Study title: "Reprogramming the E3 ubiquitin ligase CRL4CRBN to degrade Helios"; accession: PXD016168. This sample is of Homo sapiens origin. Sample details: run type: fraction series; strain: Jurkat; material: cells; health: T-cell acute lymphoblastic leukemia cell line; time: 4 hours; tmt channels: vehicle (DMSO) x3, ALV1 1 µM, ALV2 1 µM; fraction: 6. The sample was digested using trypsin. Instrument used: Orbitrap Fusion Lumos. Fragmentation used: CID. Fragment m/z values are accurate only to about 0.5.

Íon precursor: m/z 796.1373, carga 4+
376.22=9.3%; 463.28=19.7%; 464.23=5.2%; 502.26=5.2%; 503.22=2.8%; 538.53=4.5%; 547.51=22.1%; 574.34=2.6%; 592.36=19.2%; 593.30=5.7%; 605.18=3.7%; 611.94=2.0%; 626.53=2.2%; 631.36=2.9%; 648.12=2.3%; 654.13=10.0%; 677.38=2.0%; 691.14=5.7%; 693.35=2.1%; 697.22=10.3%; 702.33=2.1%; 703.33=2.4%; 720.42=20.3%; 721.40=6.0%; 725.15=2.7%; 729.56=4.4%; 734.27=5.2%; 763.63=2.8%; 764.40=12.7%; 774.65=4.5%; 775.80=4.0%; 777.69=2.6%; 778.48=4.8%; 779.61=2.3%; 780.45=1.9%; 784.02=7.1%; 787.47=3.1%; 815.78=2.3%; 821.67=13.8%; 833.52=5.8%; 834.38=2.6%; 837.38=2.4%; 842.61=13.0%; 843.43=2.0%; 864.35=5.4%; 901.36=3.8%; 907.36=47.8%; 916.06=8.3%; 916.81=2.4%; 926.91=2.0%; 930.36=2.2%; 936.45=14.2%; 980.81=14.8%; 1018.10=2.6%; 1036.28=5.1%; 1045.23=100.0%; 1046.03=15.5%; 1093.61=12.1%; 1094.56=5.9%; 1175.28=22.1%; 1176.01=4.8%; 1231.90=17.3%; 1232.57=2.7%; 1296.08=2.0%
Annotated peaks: 376.22 -> y1 +K(tmt); 463.28 -> y2 +S; 592.36 -> y3 +E; 720.42 -> y4 +Q; 833.52 -> y5 +L; 1093.61 -> y7 +PY; 547.51 -> y7^2; 842.61 -> b13^2; 916.06 -> b14^2 +M(ox); 980.81 -> b15^2 +E; 1045.23 -> b16^2 +E; 1175.28 -> b18^2 +PY; 1231.90 -> b19^2 +L; 574.34 -> y3-H2O; 464.23 -> y2+i; 593.30 -> y3+i; 721.40 -> y4+i; 834.38 -> y5+i; 1094.56 -> y7+i
Sequence: (tmt)-LPQQDHTTTTDSEM(ox)EEPYLQESK(tmt)
Reliability: 99%
Close rivals: nothing close
Precursor mass error: +0.8 ppm
Intensity explained: 56%
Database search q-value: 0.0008
Protein match: Polyhomeotic-like protein 2 (PHC2, Q8IXK0)
Organism: Homo sapiens
Order not fixed by the main ion series: L1-E13, P17-Y18